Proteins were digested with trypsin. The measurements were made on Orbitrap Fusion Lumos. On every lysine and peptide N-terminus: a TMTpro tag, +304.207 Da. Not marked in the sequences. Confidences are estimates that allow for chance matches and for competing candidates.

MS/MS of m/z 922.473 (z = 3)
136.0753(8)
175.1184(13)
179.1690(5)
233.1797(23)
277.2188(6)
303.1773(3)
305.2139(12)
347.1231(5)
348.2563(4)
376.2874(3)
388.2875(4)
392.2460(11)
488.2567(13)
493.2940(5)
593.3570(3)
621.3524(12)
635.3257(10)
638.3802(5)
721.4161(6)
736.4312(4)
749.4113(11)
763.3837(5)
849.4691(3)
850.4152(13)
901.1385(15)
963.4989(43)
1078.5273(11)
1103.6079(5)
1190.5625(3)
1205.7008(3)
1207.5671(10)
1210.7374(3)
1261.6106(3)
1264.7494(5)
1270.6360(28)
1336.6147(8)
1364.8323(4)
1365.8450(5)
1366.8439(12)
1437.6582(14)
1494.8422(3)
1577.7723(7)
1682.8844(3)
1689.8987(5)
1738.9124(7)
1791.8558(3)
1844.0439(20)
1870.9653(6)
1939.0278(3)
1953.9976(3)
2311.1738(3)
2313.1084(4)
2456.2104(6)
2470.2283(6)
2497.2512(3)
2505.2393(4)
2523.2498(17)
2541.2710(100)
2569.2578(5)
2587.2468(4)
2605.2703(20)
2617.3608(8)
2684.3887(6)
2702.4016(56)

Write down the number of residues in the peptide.
Peptide length = 18 residues.

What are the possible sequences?
  STQQM[Oxidation]KTEEDLSQFGQQR (prob. 99%)

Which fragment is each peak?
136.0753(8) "unknown"
175.1184(13) "y1"
179.1690(5) "unknown"
233.1797(23) "unknown"
277.2188(6) "unknown"
303.1773(3) "y2"
305.2139(12) "whole tag"
347.1231(5) "unknown"
348.2563(4) "unknown"
376.2874(3) "unknown"
388.2875(4) "unknown"
392.2460(11) "b1"
488.2567(13) "y4"
493.2940(5) "b2"
593.3570(3) "a3"
621.3524(12) "b3"
635.3257(10) "y5"
638.3802(5) "unknown"
721.4161(6) "a4"
736.4312(4) "unknown"
749.4113(11) "b4"
763.3837(5) "y6"
849.4691(3) "unknown"
850.4152(13) "y7"
901.1385(15) "parent-64^3"
963.4989(43) "y8"
1078.5273(11) "y9"
1103.6079(5) "unknown"
1190.5625(3) "unknown"
1205.7008(3) "unknown"
1207.5671(10) "y10"
1210.7374(3) "unknown"
1261.6106(3) "unknown"
1264.7494(5) "b6-64"
1270.6360(28) "unknown"
1336.6147(8) "y11"
1364.8323(4) "unknown"
1365.8450(5) "unknown"
1366.8439(12) "unknown"
1437.6582(14) "y12"
1494.8422(3) "b8-64"
1577.7723(7) "unknown"
1682.8844(3) "unknown"
1689.8987(5) "unknown"
1738.9124(7) "b10-64"
1791.8558(3) "unknown"
1844.0439(20) "unknown"
1870.9653(6) "unknown"
1939.0278(3) "b12-64"
1953.9976(3) "unknown"
2311.1738(3) "unknown"
2313.1084(4) "unknown"
2456.2104(6) "unknown"
2470.2283(6) "unknown"
2497.2512(3) "unknown"
2505.2393(4) "unknown"
2523.2498(17) "unknown"
2541.2710(100) "unknown"
2569.2578(5) "unknown"
2587.2468(4) "unknown"
2605.2703(20) "unknown"
2617.3608(8) "unknown"
2684.3887(6) "unknown"
2702.4016(56) "unknown"

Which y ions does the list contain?
y1, y2, y4, y5, y6, y7, y8, y9, y10, y11 and y12.

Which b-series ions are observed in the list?
b1, b2, b3 and b4.